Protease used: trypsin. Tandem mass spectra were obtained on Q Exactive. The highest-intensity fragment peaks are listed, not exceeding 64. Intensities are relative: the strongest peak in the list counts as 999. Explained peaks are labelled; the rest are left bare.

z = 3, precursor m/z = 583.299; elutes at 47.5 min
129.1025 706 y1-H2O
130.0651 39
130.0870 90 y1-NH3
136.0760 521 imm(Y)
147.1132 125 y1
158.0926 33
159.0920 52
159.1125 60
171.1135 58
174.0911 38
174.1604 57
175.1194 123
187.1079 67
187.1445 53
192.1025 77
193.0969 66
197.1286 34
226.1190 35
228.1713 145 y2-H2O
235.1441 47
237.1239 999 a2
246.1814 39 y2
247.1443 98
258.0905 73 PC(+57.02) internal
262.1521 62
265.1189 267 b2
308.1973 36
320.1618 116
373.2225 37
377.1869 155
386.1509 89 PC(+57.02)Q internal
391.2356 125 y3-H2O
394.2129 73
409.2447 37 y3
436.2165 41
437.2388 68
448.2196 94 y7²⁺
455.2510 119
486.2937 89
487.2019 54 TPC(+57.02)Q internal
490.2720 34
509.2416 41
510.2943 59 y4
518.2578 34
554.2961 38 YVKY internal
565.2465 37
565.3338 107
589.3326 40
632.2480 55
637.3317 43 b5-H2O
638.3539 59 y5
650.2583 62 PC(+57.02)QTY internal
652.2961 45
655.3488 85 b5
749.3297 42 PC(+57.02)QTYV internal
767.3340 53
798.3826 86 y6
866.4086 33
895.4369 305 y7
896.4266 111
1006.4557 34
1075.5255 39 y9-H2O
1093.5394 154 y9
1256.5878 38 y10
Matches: {"TYVKYPTPC(+57.02)QTYVK": 0.99}
Modifications: carbamidomethylation on C9 | Backbone bonds with an ion: 10 of 13 | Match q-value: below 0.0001